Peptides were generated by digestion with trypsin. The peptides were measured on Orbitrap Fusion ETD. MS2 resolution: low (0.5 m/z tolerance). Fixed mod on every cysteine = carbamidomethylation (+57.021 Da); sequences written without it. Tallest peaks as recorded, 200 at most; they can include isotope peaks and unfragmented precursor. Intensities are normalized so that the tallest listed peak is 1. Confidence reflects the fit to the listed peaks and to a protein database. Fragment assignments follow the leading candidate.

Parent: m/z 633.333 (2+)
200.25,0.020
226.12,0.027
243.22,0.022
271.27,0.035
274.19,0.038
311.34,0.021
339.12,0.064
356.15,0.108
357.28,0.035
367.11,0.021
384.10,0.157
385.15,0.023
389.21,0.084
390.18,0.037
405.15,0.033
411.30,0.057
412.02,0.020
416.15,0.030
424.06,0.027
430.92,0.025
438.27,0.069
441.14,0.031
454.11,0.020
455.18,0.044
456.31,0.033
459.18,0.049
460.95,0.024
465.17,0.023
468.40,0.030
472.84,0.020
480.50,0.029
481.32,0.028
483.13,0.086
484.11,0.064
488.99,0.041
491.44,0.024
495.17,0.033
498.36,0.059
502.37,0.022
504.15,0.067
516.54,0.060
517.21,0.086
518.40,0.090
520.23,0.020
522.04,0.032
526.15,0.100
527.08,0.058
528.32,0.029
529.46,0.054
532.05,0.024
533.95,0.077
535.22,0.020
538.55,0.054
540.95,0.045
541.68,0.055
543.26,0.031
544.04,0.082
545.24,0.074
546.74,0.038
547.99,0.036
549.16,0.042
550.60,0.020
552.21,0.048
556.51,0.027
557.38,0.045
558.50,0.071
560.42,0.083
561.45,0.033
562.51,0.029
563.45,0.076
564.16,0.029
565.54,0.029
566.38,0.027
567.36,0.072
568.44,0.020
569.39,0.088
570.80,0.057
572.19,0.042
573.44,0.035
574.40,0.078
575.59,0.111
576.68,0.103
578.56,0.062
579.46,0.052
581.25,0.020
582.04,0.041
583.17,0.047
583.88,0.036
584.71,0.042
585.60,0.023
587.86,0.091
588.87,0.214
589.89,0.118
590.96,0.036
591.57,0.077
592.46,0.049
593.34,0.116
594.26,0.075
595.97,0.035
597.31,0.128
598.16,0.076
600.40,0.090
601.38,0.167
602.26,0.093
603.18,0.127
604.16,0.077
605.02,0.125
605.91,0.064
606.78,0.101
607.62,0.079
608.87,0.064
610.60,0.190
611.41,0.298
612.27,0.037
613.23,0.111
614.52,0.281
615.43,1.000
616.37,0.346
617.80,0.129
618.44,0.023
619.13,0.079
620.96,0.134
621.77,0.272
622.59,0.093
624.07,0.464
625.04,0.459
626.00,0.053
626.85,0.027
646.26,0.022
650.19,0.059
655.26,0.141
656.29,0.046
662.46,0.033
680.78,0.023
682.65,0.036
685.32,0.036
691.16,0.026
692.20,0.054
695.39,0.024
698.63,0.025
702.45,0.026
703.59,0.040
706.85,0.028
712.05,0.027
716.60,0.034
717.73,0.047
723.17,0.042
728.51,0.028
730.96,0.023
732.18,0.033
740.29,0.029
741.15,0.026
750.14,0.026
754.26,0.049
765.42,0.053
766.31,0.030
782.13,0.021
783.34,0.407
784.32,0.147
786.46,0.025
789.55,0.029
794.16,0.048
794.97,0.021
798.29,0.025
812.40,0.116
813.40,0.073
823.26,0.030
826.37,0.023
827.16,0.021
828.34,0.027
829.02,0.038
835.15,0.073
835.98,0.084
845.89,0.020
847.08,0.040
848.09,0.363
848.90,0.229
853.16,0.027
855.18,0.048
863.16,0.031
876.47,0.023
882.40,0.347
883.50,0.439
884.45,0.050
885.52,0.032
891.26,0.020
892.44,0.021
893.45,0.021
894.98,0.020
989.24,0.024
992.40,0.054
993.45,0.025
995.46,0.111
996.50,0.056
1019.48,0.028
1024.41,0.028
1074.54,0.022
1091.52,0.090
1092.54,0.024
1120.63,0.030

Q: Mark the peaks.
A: y2 (274.19), a5 (356.15), b5 (384.10), b5 iso1 (385.15), y3 (411.30), b6 (483.13), y4 (526.15), y10++ (569.39), b7-H2O (593.34), b7 (611.41), b7 iso1 (612.27), precursor-H2O++ (624.07), y5 (655.26), y5 iso1 (656.29), y6 (783.34), y6 iso1 (784.32), y7 (882.40), b10 (992.40), b10 iso1 (993.45), y8 (995.46), y8 iso1 (996.50), b11 (1091.52), b11 iso1 (1092.54)

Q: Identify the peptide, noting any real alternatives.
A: AGAALVQEDHVR - near certain

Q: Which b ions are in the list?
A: b5, b6, b7, b10 and b11.